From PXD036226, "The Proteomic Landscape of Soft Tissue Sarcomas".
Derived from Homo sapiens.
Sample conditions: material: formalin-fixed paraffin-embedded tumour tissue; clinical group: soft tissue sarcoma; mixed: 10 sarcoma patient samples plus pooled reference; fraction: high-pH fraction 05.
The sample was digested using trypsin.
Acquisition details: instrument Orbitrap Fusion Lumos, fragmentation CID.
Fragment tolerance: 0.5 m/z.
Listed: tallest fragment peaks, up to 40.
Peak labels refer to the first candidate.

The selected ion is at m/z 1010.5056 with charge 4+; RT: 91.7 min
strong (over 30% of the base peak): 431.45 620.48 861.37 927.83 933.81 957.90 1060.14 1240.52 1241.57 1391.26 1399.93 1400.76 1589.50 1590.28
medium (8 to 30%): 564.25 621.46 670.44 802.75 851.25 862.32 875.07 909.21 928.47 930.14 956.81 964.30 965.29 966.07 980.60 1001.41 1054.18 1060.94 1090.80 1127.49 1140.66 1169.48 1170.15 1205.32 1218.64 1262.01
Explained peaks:
- 620.48: y(3)+
- 861.37: y(6)+
- 431.45: y(6)++
- 670.44: y(11)++
- 802.75: y(13)++
- 909.21: y(15)++
- 1090.80: y(18)++
- 1169.48: y(20)++
- 1205.32: y(21)++
- 1399.93: y(24)++
- 933.81: y(24)+++
- 964.30: b(7)+
- 1127.49: b(8)+
- 564.25: b(8)++
- 1240.52: b(9)+
- 930.14: b(15)++
- 1589.50: b(27)++
- 621.46: y(3)+ iso1
- 862.32: y(6)+ iso1
- 965.29: b(7)+ iso1
- 1241.57: b(9)+ iso1
Suggested sequence: [TMT6plex]-DGSC[Carbamidomethyl]SVEYIPYEAGTYSLNVTYGGHQVPGSPFK[TMT6plex] with an M+1 precursor (probable, 85%)
Modified residues: a TMT 6/10/11-plex tag on the N-terminus, carbamidomethylation on C4 and a TMT 6/10/11-plex tag on K33; Molecular formula: C176[13C]8H271N41[15N]2O57S; Explained intensity: 57%; Source protein: Filamin-A (FLNA, P21333); Species: Homo sapiens; Neutral mass: 4037.993 Da (M+1 peak); Residues the ladder does not order: D1-E7, P10-E12, G14-T15, Y16-L18, N19-V20, T21-Y22, G23-V27, P28-S30, P31-K33